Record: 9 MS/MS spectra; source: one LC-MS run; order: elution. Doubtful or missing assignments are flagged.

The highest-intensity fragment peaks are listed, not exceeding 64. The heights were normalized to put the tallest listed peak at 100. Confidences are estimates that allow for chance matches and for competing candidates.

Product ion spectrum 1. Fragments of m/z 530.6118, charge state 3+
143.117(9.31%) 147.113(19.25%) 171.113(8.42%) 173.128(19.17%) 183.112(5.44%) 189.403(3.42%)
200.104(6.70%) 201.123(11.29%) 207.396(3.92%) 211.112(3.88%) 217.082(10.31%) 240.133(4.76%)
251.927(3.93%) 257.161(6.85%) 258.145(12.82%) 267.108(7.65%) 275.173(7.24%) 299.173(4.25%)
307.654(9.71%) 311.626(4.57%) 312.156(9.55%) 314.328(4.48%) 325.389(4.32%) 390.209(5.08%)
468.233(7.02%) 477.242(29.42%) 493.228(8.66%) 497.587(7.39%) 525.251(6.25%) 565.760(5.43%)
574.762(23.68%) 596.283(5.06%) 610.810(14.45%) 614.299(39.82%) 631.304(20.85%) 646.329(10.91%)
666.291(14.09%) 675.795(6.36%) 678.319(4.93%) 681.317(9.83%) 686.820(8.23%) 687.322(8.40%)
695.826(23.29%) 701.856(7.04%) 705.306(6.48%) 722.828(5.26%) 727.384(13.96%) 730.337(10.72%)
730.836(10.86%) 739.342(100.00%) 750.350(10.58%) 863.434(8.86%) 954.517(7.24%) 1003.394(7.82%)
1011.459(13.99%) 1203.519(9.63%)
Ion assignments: 143.117 [a2], 171.113 [b2], 299.173 [b3], 307.654 [y6++], 390.209 [y4], 477.242 [y5], 497.587 [y14+++], 596.283 [y6-H2O], 610.810 [y11++], 614.299 [y6], 646.329 [y12++], 727.384 [y7], 750.350 [b7], 863.434 [b8], 954.517 [y9]
Call: VAQAHENIIHSSGAR
Estimated confidence: near certain, 99%
Formula: C66H108N24O22
Precursor error: +4.1 ppm
Share of listed intensity explained: 28%
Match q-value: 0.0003

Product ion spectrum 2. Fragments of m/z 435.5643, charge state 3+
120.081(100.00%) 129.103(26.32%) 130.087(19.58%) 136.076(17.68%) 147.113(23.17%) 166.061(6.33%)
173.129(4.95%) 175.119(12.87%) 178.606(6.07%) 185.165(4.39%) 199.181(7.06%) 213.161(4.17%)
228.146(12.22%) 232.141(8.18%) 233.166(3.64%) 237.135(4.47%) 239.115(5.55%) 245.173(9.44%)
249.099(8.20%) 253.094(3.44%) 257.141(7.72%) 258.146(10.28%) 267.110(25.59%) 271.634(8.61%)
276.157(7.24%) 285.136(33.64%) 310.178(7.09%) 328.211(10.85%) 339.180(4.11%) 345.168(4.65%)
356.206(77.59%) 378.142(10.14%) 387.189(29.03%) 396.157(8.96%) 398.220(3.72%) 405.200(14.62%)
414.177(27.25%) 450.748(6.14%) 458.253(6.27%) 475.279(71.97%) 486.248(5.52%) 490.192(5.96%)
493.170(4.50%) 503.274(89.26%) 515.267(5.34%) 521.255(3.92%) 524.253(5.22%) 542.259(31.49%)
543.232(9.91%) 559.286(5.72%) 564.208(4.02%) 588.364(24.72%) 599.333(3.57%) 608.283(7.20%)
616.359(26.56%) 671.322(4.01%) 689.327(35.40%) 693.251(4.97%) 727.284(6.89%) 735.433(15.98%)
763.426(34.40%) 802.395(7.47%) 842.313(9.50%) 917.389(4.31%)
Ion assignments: 120.081 [Imm-F], 129.103 [y1-H2O], 130.087 [y1-NH3], 147.113 [y1], 178.606 [b3++], 228.146 [b2], 239.115 [int HE-CO], 249.099 [int HE-H2O], 257.141 [int FH-CO], 258.146 [y2-H2O], 267.110 [int HE], 271.634 [y4++], 276.157 [y2], 285.136 [int FH], 328.211 [a3], 339.180 [b3-NH3], 345.168 [y5++], 356.206 [b3], 387.189 [y3-H2O], 398.220 [int IFH], 405.200 [y3], 414.177 [int FHE], 450.748 [b7++], 475.279 [a4], 486.248 [b4-NH3], 503.274 [b4], 515.267 [b8++], 524.253 [y4-H2O], 542.259 [y4], 588.364 [a5], 599.333 [b5-NH3], 616.359 [b5], 671.322 [y5-H2O], 689.327 [y5], 735.433 [a6], 763.426 [b6]
Call: RAQFIFHEEK
Estimated confidence: near certain, 99%
Formula: C60H89N17O16
Precursor error: +2.9 ppm
Share of listed intensity explained: 81%
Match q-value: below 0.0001
Taxon: Zalophus californianus

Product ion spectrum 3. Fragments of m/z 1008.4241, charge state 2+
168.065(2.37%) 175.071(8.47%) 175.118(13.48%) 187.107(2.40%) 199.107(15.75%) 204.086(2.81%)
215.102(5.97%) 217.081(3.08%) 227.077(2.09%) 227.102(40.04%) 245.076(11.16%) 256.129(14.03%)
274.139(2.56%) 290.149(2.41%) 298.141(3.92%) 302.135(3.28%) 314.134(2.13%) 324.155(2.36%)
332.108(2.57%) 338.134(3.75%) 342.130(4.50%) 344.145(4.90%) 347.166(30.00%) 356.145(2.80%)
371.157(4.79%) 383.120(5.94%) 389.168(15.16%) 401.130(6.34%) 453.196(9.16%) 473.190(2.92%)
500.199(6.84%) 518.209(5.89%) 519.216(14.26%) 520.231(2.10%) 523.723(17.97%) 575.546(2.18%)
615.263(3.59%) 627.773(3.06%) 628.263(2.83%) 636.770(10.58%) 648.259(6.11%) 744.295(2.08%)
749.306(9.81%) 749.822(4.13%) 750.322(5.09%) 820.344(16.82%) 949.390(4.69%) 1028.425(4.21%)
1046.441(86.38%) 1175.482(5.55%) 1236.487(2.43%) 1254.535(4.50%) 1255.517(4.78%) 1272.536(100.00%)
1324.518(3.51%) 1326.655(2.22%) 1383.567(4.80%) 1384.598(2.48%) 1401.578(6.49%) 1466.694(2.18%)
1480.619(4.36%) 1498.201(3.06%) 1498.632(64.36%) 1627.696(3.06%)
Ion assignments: 175.071 [b2], 175.118 [y1], 187.107 [int SV], 199.107 [int EP-CO], 215.102 [int VD], 217.081 [int DE-CO], 227.102 [int EP], 245.076 [int DE], 256.129 [b3-H2O], 274.139 [b3], 290.149 [y2], 298.141 [int PEA], 302.135 [int SVD], 324.155 [int PEP], 338.134 [int EPE-H2O], 342.130 [int DEP], 344.145 [int VDE], 347.166 [y3], 356.145 [int EPE], 371.157 [b4-H2O], 389.168 [b4], 453.196 [int EPEP], 500.199 [b5-H2O], 518.209 [b5], 519.216 [y5], 523.723 [y10++], 615.263 [b6], 627.773 [y12-H2O++], 628.263 [y12-NH3++], 636.770 [y12++], 648.259 [y6], 749.306 [y7], 749.822 [y14++], 750.322 [y14++ isotope], 820.344 [y8], 949.390 [y9], 1028.425 [y10-H2O], 1046.441 [y10], 1175.482 [y11], 1254.535 [y12-H2O], 1255.517 [y12-NH3], 1272.536 [y12], 1383.567 [y13-H2O], 1401.578 [y13], 1480.619 [y14-H2O], 1498.632 [y14]
Call: SSVDEPEPEPEATEGDGDR
Estimated confidence: near certain, 99%
Formula: C80H122N22O39
Precursor error: +4.8 ppm
Share of listed intensity explained: 92%
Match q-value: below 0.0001
Taxon: Zalophus californianus

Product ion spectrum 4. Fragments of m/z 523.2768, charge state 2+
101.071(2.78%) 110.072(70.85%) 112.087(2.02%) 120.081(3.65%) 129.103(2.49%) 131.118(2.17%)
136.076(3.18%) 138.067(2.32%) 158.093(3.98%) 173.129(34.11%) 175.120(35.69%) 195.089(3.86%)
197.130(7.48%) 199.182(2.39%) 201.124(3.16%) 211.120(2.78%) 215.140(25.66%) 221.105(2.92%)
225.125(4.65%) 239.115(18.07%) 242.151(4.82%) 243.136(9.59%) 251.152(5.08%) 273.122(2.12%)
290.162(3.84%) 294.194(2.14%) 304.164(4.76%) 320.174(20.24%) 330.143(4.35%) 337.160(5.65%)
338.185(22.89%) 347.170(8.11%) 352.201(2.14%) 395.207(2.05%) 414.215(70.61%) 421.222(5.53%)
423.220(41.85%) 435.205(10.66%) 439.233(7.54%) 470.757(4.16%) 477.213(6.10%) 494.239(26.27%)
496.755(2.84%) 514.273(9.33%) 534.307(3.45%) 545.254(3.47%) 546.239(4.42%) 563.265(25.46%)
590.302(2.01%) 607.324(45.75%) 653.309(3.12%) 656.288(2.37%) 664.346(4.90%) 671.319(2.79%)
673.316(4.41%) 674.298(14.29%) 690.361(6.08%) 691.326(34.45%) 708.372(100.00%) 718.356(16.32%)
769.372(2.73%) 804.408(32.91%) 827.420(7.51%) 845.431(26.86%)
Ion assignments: 110.072 [Imm-H], 112.087 [Imm-R-NH3], 120.081 [Imm-F], 158.093 [y1-NH3], 173.129 [a2], 175.120 [y1], 197.130 [int TL-H2O], 201.124 [b2], 211.120 [int HT-CO], 215.140 [int TL], 221.105 [int HT-H2O], 239.115 [int HT], 251.152 [int LH], 273.122 [y2-NH3], 304.164 [y5++], 320.174 [b3-H2O], 330.143 [y3-NH3], 338.185 [b3], 347.170 [y3], 352.201 [int LHT], 414.215 [y7-H2O++], 421.222 [b4-H2O], 423.220 [y7++], 439.233 [b4], 470.757 [y8-H2O++], 477.213 [y4-NH3], 494.239 [y4], 514.273 [p-H2O++], 534.307 [b5-H2O], 590.302 [y5-NH3], 607.324 [y5], 690.361 [y6-H2O], 708.372 [y6], 827.420 [y7-H2O], 845.431 [y7]
Call: SLHTLFGDR
Estimated confidence: near certain, 99%
Formula: C46H72N14O14
Precursor error: +3.6 ppm
Share of listed intensity explained: 75%
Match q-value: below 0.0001
Taxon: Zalophus californianus

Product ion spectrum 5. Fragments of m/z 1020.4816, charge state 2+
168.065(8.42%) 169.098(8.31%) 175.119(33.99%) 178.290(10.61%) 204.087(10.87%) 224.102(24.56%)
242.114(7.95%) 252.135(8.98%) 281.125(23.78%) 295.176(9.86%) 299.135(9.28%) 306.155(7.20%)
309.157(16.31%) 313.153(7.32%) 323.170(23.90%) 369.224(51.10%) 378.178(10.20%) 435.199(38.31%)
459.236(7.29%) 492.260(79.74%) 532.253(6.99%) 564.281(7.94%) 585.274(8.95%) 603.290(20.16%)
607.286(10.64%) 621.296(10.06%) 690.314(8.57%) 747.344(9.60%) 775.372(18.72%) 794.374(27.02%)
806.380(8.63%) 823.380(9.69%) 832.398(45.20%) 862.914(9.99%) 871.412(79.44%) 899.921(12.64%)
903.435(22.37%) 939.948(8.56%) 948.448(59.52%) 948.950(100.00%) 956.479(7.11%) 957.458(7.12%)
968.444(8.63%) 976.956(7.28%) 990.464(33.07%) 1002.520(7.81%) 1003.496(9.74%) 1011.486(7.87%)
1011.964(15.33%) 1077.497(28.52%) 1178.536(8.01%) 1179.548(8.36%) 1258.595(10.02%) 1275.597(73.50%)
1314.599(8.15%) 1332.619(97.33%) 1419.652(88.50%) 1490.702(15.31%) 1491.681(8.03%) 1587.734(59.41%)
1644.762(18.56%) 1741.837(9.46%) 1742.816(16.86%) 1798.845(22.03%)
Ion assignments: 169.098 [int PA], 175.119 [y1], 224.102 [b3-H2O], 242.114 [b3], 252.135 [int PGP], 281.125 [b4-H2O], 299.135 [b4], 309.157 [int GPGP], 323.170 [int PGPA], 378.178 [b5-H2O], 435.199 [b6-H2O], 492.260 [y4], 532.253 [b7-H2O], 603.290 [b8-H2O], 607.286 [y5], 621.296 [b8], 690.314 [b9-H2O], 747.344 [b10-H2O], 775.372 [y7], 794.374 [y17++], 832.398 [y8], 871.412 [y19++], 899.921 [y20++], 903.435 [y9], 948.448 [y21++], 948.950 [y21++ isotope], 968.444 [y22-NH3++], 976.956 [y22++], 990.464 [y10], 1011.964 [p-NH3++], 1077.497 [y11], 1178.536 [y12], 1179.548 [y12 isotope], 1275.597 [y13], 1314.599 [y14-H2O], 1332.619 [y14], 1419.652 [y15], 1587.734 [y17], 1644.762 [y18], 1798.845 [y20]
Call: SGPGPGPASGPTSSAGPADSVMR
Estimated confidence: near certain, 99%
Formula: C83H134N26O32S
Precursor error: +5.3 ppm
Share of listed intensity explained: 82%
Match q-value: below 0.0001
Taxon: Zalophus californianus

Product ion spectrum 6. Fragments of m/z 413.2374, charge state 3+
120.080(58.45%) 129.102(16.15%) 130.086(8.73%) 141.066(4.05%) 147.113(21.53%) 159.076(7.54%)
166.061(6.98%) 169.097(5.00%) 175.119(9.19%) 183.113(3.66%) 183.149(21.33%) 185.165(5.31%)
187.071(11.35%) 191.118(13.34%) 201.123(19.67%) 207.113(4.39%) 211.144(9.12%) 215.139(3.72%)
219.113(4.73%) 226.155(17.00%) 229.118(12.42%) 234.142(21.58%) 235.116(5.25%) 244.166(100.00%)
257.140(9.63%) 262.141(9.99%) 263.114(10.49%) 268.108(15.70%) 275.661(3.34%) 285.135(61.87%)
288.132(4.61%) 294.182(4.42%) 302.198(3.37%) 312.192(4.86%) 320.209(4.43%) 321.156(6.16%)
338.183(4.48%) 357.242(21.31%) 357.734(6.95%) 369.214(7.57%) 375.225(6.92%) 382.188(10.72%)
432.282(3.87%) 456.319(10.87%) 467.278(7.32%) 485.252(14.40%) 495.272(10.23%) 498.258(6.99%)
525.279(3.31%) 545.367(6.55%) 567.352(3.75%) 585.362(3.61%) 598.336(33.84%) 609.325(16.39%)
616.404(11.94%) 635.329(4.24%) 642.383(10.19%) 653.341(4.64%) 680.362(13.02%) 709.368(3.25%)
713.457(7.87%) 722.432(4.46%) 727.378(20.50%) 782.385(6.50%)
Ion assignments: 120.080 [Imm-F], 129.102 [y1-H2O], 130.086 [y1-NH3], 141.066 [int TG-H2O], 147.113 [y1], 159.076 [int TG], 187.071 [int GE], 201.123 [int EV-CO], 215.139 [int IT], 226.155 [y2-H2O], 229.118 [int EV], 244.166 [y2], 257.140 [a2], 285.135 [b2], 294.182 [int PIT-H2O], 312.192 [int PIT], 369.214 [int PITG], 382.188 [b3], 456.319 [y4], 467.278 [a4], 495.272 [b4], 498.258 [int PITGE], 567.352 [y5-H2O], 585.362 [y5], 635.329 [b6-H2O], 642.383 [y6], 653.341 [b6], 782.385 [b7]
Call: FHPITGEVLPK
Estimated confidence: near certain, 99%
Formula: C59H92N14O15
Precursor error: +3.0 ppm
Share of listed intensity explained: 56%
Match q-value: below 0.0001
Taxon: Zalophus californianus
Probable second peptide in the scan: IPAITIAK/2 at m/z 413.78, with 211.144 [b2], 432.282 [y4], 545.367 [y5], 616.404 [y6], 713.457 [y7]

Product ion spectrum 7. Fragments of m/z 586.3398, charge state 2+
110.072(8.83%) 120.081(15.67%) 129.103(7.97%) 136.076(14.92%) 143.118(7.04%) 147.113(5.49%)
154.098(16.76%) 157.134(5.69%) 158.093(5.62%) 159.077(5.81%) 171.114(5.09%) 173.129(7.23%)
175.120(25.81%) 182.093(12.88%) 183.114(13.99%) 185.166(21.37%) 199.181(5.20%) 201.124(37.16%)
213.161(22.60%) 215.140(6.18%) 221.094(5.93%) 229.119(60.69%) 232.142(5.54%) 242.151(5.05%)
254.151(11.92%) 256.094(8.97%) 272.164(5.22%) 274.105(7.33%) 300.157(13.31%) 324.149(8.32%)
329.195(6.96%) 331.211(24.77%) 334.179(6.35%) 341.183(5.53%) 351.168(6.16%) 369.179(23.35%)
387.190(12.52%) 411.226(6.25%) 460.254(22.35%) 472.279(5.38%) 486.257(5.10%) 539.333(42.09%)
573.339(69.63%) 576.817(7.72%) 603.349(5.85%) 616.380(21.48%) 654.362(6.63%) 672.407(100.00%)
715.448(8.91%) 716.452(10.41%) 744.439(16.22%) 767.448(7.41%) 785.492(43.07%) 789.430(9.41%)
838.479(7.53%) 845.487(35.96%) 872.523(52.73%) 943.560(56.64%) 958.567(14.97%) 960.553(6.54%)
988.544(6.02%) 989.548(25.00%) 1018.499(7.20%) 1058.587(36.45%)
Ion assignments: 158.093 [y1-NH3], 159.077 [int AS], 175.120 [y1], 185.166 [int LV-CO], 201.124 [a2], 213.161 [int LV], 229.119 [b2], 256.094 [int DAS-H2O], 272.164 [a3], 274.105 [int DAS], 300.157 [b3], 331.211 [y3], 369.179 [b4-H2O], 387.190 [b4], 460.254 [y4], 472.279 [y9++], 573.339 [y5], 672.407 [y6], 785.492 [y7], 872.523 [y8], 943.560 [y9], 1058.587 [y10]
Call: LDASLVIEGVR
Estimated confidence: near certain, 99%
Formula: C51H90N14O17
Precursor error: +3.6 ppm
Share of listed intensity explained: 60%
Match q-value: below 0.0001
Taxon: Zalophus californianus

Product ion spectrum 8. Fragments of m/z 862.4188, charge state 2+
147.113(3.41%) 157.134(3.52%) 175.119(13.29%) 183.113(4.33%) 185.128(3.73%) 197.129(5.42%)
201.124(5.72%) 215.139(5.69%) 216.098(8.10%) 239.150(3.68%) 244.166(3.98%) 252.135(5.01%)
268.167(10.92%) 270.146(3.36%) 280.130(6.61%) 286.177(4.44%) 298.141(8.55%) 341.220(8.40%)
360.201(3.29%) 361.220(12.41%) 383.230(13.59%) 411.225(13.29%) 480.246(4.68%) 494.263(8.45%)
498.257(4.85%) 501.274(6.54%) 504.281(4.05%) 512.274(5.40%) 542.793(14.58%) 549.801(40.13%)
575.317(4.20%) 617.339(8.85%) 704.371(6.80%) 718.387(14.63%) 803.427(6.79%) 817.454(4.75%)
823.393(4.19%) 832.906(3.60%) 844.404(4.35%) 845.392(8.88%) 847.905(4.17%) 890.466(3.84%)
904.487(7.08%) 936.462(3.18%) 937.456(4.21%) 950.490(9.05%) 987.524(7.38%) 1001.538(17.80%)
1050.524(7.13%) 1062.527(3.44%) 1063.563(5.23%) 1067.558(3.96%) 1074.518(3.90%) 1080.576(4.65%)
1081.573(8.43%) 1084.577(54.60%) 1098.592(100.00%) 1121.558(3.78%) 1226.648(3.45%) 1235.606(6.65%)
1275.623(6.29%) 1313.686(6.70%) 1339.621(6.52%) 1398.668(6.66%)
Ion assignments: 147.113 [y1], 201.124 [y2-NH3], 504.281 [y5], 575.317 [y6], 803.427 [y8], 950.490 [y9], 1063.563 [y10]
Call: GMSQEQLFEVATNAAK
Estimated confidence: likely, 75%
Close rivals: SLM(ox)TPSGESRASSIER [long shot, 5%]
Another sequence also explains some of the peaks.

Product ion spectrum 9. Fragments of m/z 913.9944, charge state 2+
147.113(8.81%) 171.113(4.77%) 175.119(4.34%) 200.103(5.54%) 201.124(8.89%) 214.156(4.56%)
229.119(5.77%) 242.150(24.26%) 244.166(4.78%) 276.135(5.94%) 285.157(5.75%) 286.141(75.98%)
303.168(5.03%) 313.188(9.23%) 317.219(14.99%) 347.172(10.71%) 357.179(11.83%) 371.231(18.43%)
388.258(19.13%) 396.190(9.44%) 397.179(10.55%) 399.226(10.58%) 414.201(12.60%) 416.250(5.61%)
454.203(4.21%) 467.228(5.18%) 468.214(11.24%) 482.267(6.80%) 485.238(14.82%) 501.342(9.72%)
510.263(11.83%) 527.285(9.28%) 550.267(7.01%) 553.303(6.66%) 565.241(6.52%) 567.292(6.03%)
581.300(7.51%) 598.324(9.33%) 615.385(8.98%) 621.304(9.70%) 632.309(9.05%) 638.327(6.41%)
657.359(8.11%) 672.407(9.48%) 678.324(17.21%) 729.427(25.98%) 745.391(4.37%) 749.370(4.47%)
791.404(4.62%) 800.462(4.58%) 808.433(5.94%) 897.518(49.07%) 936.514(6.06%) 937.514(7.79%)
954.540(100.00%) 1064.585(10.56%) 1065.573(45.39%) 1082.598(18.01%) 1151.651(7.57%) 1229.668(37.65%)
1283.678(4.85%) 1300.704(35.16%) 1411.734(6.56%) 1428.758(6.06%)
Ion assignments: 147.113 [y1], 171.113 [b2], 200.103 [int QA], 201.124 [int DL-CO], 214.156 [int LQ-CO], 229.119 [int DL], 242.150 [int LQ], 276.135 [int FQ], 285.157 [int GNL], 286.141 [b3], 313.188 [int LQA], 317.219 [y3], 347.172 [int QAF], 357.179 [int DLQ], 371.231 [y4-NH3], 388.258 [y4], 399.226 [b4], 414.201 [int GDLQ], 501.342 [y5], 510.263 [b5-NH3], 527.285 [b5], 581.300 [b6-NH3], 598.324 [b6], 615.385 [y6], 672.407 [y7], 729.427 [y8], 745.391 [b7], 800.462 [y9], 897.518 [y10], 937.514 [y11-NH3], 954.540 [y11], 1065.573 [y12-NH3], 1082.598 [y12], 1229.668 [y13], 1283.678 [y14-NH3], 1300.704 [y14], 1411.734 [y15-NH3], 1428.758 [y15]
Call: IGDLQAFQGPAGGNLAGLK
Estimated confidence: near certain, 99%
Formula: C81H131N23O25
Precursor error: +3.1 ppm
Share of listed intensity explained: 77%
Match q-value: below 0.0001
Taxon: Zalophus californianus

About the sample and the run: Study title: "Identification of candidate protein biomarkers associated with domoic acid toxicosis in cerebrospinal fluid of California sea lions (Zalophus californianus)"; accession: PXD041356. The sample was obtained from Zalophus californianus. Proteomics of cerebrospinal fluid from stranded California sea lions to find candidate biomarkers of domoic acid toxicosis. Animals were grouped as acute toxicosis (n=8), chronic toxicosis (n=19) or no toxicosis (n=13), with 40 post-mortem CSF samples analysed label-free. Post-mortem CSF (100 µg protein) lysed in SDS/TEAB, reduced with DTT, alkylated with chloroacetamide, S-Trap trypsin digestion, C18 cleanup; nano-LC C18 65 min gradient on Orbitrap Fusion Lumos, positive mode, DDA with HCD. Recorded for this sample: material: cerebrospinal fluid; setting: stranded animals in rehabilitation, collected post-mortem. The enzyme used for digestion was trypsin. The measurements were made on Orbitrap Fusion Lumos.